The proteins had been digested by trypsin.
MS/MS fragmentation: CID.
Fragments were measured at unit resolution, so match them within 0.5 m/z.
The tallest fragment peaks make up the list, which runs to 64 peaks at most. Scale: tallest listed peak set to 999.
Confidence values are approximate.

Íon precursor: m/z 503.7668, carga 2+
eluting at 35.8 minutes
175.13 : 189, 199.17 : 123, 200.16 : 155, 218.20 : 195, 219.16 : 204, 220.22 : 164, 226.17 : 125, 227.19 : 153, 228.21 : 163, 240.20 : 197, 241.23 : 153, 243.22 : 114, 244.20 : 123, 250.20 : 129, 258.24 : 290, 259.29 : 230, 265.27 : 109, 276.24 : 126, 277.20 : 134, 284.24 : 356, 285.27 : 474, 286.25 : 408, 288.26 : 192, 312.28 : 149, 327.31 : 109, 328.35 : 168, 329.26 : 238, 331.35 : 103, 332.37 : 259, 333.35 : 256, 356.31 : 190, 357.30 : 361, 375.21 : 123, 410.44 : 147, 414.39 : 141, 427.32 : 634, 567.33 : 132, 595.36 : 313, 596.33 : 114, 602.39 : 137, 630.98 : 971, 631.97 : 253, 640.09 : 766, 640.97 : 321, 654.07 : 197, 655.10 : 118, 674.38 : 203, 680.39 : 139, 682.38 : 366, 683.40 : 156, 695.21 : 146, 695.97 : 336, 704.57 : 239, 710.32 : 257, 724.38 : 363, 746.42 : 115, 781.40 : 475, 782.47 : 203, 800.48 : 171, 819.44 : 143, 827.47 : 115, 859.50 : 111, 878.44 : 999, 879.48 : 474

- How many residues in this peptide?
  It contains 9 residues.

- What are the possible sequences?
  KPGEYGLSR
Confidence: high, 90%
Also possible: none in contention

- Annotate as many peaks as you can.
  y1 175.13
b2 226.17
y2-H2O 244.20
b3-H2O 265.27
y3 375.21
y5 595.36
y5 13C 596.33
y6 724.38
y7 781.40
y7 13C 782.47
y8 878.44
y8 13C 879.48

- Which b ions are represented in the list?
  b2.

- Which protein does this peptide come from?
  ATPase (B9G79_05365, A0A1Z3ND71, Bdellovibrio bacteriovorus), residues 239 to 247 (not unique: other genes encoding it, 2).